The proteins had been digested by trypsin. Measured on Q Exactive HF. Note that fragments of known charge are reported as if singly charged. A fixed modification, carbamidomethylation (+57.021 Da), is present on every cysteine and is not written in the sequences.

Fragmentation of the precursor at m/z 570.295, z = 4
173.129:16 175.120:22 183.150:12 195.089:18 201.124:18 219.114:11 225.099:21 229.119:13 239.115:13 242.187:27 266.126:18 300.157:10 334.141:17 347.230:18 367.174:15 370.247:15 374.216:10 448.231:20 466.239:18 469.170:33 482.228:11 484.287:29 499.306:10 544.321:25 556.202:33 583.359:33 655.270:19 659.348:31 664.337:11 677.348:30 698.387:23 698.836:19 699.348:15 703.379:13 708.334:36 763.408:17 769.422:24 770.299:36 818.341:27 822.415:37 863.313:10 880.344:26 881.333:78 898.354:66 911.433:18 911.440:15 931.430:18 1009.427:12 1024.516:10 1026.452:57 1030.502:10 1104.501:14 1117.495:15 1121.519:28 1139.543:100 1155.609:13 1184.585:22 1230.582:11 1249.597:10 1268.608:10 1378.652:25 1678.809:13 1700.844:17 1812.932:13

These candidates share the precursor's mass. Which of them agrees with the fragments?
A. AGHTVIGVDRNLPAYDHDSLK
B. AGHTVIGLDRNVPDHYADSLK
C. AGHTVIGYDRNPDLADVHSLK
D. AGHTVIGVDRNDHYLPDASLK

Choice C, AGHTVIGYDRNPDLADVHSLK. Matching the b and y ions to the spectrum gives 6 for A, 5 for B, 11 for C and 5 for D.

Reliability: 0.99
Fragment matches: 347.230 = y3 +SLK, 484.287 = y4 +H, 583.359 = y5 +V, 698.387 = y6 +D, 769.422 = y7 +A, 1812.932 = y16, 266.126 = b3 +AGH, 367.174 = b4 +T, 466.239 = b5 +V, 1184.585 = b11, 698.836 = b13 2+ +PD, 242.187 = y2-H2O, 448.231 = b5-H2O, 1378.652 = b13-H2O, 300.157 = int. DLA